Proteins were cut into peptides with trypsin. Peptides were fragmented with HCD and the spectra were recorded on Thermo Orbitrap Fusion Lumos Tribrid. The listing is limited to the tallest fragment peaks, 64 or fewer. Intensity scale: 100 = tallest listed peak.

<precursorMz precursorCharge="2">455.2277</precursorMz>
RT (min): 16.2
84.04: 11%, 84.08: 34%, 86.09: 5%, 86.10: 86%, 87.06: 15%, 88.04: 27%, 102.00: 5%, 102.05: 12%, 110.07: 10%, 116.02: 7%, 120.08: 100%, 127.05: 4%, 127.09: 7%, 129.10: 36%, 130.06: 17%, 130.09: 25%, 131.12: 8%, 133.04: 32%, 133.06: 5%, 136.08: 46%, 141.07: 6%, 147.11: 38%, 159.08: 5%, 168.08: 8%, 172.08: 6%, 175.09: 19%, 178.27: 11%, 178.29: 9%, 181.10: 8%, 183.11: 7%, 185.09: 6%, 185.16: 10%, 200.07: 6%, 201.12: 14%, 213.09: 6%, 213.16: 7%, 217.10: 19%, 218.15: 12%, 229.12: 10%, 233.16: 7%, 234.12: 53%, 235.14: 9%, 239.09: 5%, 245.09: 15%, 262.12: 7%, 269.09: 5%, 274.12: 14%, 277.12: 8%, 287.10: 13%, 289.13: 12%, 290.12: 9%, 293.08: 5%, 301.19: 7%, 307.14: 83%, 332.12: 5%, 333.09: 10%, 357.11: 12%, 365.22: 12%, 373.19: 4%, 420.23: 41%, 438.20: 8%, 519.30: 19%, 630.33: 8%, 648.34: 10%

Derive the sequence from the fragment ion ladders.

Precursor at m/z 455.2277 and 2+, hence neutral mass 908.441 Da.

The y-ion series, read from the C-terminus, with a start of 19.018 (water plus a proton):
y1 147.11: +128.09 = K
y2 307.14: +160.03 = C(+57.02)
y3 420.23: +113.09 = L/I
y4 519.30: +99.07 = V
y5 648.34: +129.04 = E
How far from the last y ion to MH+? 261.11 = possibly F + N

Sequence with mass gaps: <gap 261.11>EVLC[Carbamidomethyl]K. L stands for leucine or isoleucine, which have the same mass.

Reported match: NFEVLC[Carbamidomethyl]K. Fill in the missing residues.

- NF: calculated 261.111, observed 261.11
Total: 908.443 Da calculated, 908.441 Da from the precursor.

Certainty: 99%
Marked peaks: 84.04: imm E-18, 84.08: imm K-17, 86.10: imm L/I, 87.06: a1, 102.05: imm E, 120.08: imm F, 129.10: y1-18, 130.09: y1-17, 133.04: imm C(cam), 147.11: y1, 185.16: int(VL-28), 201.12: int(EV-28), 213.16: int(VL), 229.12: int(EV), 234.12: a2, 245.09: b2-17, 262.12: b2, 274.12: int(LC[Carbamidomethyl]), 277.12: int(FE), 289.13: y2-18, 290.12: y2-17, 307.14: y2, 373.19: int(VLC[Carbamidomethyl]), 420.23: y3, 519.30: y4, 630.33: y5-18, 648.34: y5